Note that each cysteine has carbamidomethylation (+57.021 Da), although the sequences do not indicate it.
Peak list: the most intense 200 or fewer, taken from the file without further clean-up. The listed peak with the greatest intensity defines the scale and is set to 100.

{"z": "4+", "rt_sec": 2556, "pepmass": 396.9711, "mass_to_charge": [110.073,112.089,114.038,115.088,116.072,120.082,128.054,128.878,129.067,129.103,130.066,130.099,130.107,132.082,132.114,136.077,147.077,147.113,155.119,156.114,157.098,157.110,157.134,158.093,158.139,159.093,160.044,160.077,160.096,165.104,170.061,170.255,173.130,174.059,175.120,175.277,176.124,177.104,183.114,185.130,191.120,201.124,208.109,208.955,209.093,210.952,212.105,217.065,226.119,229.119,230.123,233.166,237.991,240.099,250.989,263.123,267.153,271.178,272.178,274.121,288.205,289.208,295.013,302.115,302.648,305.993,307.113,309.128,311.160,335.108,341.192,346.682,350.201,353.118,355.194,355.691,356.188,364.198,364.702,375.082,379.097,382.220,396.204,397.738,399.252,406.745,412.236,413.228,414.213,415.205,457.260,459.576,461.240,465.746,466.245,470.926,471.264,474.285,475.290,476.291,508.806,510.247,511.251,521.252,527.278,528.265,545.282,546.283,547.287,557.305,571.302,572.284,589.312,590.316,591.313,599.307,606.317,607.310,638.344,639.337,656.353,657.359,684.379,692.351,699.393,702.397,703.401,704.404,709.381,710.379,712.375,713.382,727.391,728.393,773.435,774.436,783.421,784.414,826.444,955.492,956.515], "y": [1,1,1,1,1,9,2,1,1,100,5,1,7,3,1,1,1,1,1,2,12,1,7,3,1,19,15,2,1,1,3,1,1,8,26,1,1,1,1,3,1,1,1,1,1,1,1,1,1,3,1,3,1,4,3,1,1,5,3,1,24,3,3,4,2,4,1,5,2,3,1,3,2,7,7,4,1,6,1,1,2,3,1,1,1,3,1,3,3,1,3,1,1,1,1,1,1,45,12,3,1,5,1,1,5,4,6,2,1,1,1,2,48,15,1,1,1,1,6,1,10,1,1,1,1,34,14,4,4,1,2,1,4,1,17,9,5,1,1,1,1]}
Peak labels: 175.120 -> y1 | 288.205 -> y2 | 474.285 -> y3 | 589.312 -> y4 | 702.397 -> y5 | 773.435 -> y6 | 157.098 -> b2 | 470.926 -> b12+++ | 157.110 -> y1-H2O | 158.093 -> y1-NH3 | 271.178 -> y2-NH3 | 457.260 -> y3-NH3 | 571.302 -> y4-H2O | 572.284 -> y4-NH3 | 129.103 -> a2 | 157.134 -> internal-AL-CO | 185.130 -> internal-AL | 201.124 -> internal-VE-CO | 229.119 -> internal-VE | 274.121 -> internal-DW-CO | 302.115 -> internal-DW | 396.204 -> internal-EQR-H2O | 399.252 -> internal-RNK | 414.213 -> internal-EQR | 112.089 -> immonium R-NH3 | 159.093 -> immonium W | 130.107 -> a2 13C | 158.139 -> internal-AL-CO 13C | 160.096 -> immonium W 13C | 176.124 -> y1 13C | 230.123 -> internal-VE 13C | 289.208 -> y2 13C | 471.264 -> b12+++ 13C | 475.290 -> y3 13C | 476.291 -> y3 13C2 | 590.316 -> y4 13C | 703.401 -> y5 13C | 704.404 -> y5 13C2 | 774.436 -> y6 13C
Top candidate: GVEQRNKALDWLR (confidence 99%)
Chemical formula: C69H113N23O20
Precursor mass error: +1.3 ppm
Source protein: Galactosylgalactosylxylosylprotein 3-beta-glucuronosyltransferase 3 (B3GAT3, O94766)
Species: Homo sapiens
Precursor neutral mass: 1583.855 Da
Residues the ladder does not order: G1-V2, E3-K7

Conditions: The sample analysed here came from Homo sapiens. Proteins were digested with trypsin. The fragments were produced by HCD.